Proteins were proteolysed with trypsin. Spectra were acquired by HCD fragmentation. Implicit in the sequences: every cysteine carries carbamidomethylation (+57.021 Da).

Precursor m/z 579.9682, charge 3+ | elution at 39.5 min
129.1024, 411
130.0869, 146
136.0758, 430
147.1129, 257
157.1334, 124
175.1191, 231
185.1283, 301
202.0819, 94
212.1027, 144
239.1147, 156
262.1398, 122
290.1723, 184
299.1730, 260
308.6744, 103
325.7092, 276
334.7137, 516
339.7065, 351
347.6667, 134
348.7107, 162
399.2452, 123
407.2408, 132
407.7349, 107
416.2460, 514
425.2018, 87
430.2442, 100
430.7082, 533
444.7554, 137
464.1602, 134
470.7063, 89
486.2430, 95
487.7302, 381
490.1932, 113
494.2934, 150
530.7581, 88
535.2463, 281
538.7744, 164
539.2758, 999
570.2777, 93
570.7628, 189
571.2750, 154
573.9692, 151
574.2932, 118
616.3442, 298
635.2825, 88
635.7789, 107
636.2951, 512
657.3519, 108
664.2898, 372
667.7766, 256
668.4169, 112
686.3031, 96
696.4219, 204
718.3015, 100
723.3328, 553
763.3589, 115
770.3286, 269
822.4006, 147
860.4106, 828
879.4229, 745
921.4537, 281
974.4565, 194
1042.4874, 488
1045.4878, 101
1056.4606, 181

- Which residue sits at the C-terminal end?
  That is lysine (K).

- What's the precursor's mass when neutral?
  Take the m/z, subtract 1.00728, multiply what remains by 3, and you get 1736.883 Da.

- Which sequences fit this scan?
  RNKPTVYGVSPNYDK, near certain

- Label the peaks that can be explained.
  129.1024 is y(1)-H2O; 130.0869 is y(1)-NH3; 136.0758 is immonium Y; 147.1129 is y(1); 262.1398 is y(2); 290.1723 is b(5)-H2O++; 299.1730 is b(5)++; 339.7065 is b(6)-H2O++; 348.7107 is b(6)++; 399.2452 is b(3); 425.2018 is y(3); 430.2442 is b(7)++; 490.1932 is internal PNYD; 571.2750 is y(10)++; 573.9692 is precursor-H2O+++; 574.2932 is precursor-NH3+++; 636.2951 is y(5); 657.3519 is b(12)++; 668.4169 is a(6); 696.4219 is b(6); 723.3328 is y(6); 822.4006 is y(7); 879.4229 is y(8); 1042.4874 is y(9)

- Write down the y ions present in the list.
  y1, y2, y3, y5, y6, y7, y8, y9 and y10.